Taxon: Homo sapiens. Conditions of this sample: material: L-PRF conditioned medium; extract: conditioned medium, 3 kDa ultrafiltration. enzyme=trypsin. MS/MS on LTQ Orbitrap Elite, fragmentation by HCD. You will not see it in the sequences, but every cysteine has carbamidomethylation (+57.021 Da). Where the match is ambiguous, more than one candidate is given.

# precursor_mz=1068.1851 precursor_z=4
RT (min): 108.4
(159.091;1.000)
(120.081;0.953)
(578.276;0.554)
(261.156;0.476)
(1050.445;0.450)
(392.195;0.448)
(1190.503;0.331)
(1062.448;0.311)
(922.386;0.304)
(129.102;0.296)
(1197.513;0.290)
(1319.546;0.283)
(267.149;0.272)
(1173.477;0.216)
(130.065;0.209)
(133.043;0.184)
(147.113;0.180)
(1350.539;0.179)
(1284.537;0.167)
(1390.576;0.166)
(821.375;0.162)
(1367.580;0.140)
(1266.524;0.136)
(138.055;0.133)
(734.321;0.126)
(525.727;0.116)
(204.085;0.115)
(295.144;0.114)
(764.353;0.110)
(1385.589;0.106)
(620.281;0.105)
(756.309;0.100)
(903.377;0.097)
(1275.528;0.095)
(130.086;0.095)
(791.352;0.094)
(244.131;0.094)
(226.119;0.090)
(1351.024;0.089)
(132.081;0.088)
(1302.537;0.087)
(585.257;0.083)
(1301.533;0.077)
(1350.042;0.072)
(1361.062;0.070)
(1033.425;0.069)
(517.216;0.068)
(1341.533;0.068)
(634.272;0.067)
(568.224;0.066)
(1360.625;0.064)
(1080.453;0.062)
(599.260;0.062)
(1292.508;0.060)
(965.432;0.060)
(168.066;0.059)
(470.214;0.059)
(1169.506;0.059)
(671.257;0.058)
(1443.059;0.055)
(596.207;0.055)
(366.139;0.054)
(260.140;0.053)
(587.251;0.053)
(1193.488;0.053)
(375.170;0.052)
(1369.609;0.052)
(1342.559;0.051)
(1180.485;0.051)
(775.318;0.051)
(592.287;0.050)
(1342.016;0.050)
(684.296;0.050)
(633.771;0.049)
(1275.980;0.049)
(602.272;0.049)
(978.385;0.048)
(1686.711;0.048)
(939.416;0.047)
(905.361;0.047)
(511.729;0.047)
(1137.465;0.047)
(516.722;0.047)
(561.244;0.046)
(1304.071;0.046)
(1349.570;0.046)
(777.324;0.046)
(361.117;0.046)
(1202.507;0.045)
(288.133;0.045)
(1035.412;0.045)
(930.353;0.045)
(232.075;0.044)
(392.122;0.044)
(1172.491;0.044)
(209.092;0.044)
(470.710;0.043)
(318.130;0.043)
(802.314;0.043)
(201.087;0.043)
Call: no confident match